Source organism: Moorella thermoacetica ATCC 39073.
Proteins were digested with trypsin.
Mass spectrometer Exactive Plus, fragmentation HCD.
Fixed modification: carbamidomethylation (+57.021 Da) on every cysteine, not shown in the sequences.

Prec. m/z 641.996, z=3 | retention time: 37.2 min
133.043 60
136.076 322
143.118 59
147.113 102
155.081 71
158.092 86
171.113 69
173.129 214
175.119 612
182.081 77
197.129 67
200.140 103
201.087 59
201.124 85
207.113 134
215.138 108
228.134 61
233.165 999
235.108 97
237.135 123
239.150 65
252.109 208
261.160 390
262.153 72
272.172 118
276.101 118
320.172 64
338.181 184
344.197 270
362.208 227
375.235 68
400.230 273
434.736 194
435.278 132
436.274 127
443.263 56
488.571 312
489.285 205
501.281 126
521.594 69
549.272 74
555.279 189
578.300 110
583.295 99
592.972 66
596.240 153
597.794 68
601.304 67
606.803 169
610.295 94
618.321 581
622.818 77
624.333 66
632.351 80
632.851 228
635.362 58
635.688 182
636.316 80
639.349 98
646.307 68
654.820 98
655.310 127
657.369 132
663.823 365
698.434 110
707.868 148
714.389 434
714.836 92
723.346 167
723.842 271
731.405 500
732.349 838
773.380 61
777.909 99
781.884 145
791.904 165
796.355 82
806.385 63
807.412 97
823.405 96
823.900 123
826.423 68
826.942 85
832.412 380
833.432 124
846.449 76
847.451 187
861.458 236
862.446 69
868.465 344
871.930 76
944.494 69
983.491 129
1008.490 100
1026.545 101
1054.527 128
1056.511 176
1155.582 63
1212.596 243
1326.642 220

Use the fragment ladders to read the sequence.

The precursor has m/z 641.996 and charge 3+, which gives a neutral mass of 1922.966 Da.

y-ion ladder, read starting at the C-terminus, from H2O plus a proton (19.018):
y1 175.119: +156.101 = R
y2 262.153: +87.034 = S
y3 375.235: +113.082 = L/I
y5 618.321: +243.086 = a gap (could be D + Q, or E + N, or G + W, in either order)
y6 731.405: +113.084 = L/I
y7 868.465: +137.060 = H
y8 983.491: +115.026 = D
y9 1054.527: +71.036 = A
y10 1155.582: +101.055 = T
y11 1212.596: +57.014 = G
y12 1326.642: +114.046 = N
Final y -> MH+: 597.33 = an unread stretch

For the b series, read from the N-terminus and start from a proton (1.007):
b2 261.160: +260.153 = a gap (could be F + L/I, in either order)
b3 362.208: +101.048 = T
b? 1056.511: +694.303 = an unread stretch

Joining the ladders at b 362.208 and y 1326.642: 236.13 = a gap (could be H + V, in either order)

Combined: <gap 260.153>T<gap 236.13>NGTADHL<gap 243.086>LSR. These steps give only the mass of each gap. Each L may be isoleucine.

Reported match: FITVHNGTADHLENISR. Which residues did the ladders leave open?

260.153: FI, 260.152 by calculation
236.13: VH, 236.127 by calculation
243.086: EN, 243.086 by calculation
Its calculated mass is 1922.960 Da, and the precursor gives 1922.966.

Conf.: firm, 99%
What each peak is: 233.165 a2 | 732.349 y13(2+) | 175.119 y1 | 618.321 y5 | 731.405 y6 | 261.160 b2 | 832.412 y15(2+) | 663.823 y12(2+) | 868.465 y7 | 723.842 y13-NH3(2+) | 344.197 b3-H2O | 1212.596 y11 | 362.208 b3 | 1326.642 y12 | 173.129 TV-CO internal | 252.109 HN internal | 434.736 y7(2+) | 555.279 y15(3+) | 338.181 TVH internal | 1056.511 b10 | 606.803 y11(2+) | 723.346 y13-H2O(2+) | 781.884 y14(2+) | 983.491 y8 | 1054.527 y9 | 655.310 y12-NH3(2+) | 237.135 VH internal | 823.900 y15-NH3(2+) | 215.138 IT internal | 200.140 NI-CO internal | 654.820 y12-H2O(2+) | 823.405 b15-NH3(2+) | 158.092 y1-NH3 | 201.124 TV internal | 636.316 parent-NH3(3+) | 262.153 y2 | 521.594 y14(3+) | 375.235 y3 | 597.794 y11-H2O(2+) | 197.129 IT-H2O internal | 592.972 y16(3+) | 320.172 TVH-H2O internal | 1155.582 y10 | 228.134 NI internal | 773.380 y14-NH3(2+) | 443.263 b4-H2O